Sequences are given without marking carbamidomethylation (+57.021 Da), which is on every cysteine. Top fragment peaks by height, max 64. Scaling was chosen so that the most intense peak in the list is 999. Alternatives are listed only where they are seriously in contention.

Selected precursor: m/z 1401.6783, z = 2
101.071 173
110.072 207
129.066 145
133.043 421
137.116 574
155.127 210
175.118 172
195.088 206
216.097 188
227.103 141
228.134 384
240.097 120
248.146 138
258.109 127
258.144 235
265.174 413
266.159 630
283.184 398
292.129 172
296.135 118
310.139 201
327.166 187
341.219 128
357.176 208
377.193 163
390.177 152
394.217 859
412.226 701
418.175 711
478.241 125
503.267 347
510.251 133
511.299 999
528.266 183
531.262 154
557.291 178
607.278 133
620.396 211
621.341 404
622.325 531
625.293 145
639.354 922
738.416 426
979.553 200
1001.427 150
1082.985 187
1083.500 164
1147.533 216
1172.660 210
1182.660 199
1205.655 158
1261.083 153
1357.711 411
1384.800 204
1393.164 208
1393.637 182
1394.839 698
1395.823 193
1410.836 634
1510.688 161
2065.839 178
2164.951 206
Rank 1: TGVCICFYQHK(+8.01)EEYQLVQVEQK(+8.01)
P(correct): 0.99
Other possibilities: none found
Protein: Nucleolar RNA helicase 2 (DDX21, Q9NR30); Organism: Homo sapiens; Precursor neutral mass: 2801.342 Da
Peak assignments: y4 511.30; y5 639.35; y3-H2O 394.22; b4 418.18; y3 412.23; y2-NH3 266.16; y1-H2O 137.12; y5-NH3 622.33; y6 738.42; immonium C(cam) 133.04; y2-H2O 265.17; y5-H2O 621.34; y2 283.18; int(VQ) 228.13; a5 503.27; b3 258.14; y1 155.13; p-NH3(2+) 1393.16; int(QVE) 357.18; immonium H 110.07; y8 979.55; immonium Q 101.07; int(YQ) 292.13; b5 531.26; a4 390.18; b8 1001.43; int(QLV) 341.22; int(EQ) 258.11; int(EQ-H2O) 240.10

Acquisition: The material is from Homo sapiens. Sample details: strain: HEK293T; material: nuclear extract pull-down; extract: mononucleosome pull-down, in-gel digest; bait: H2AK119ub1 mononucleosome and unmodified H2A mononucleosome mixed. Digested with trypsin. Instrument and fragmentation method: Q Exactive, HCD.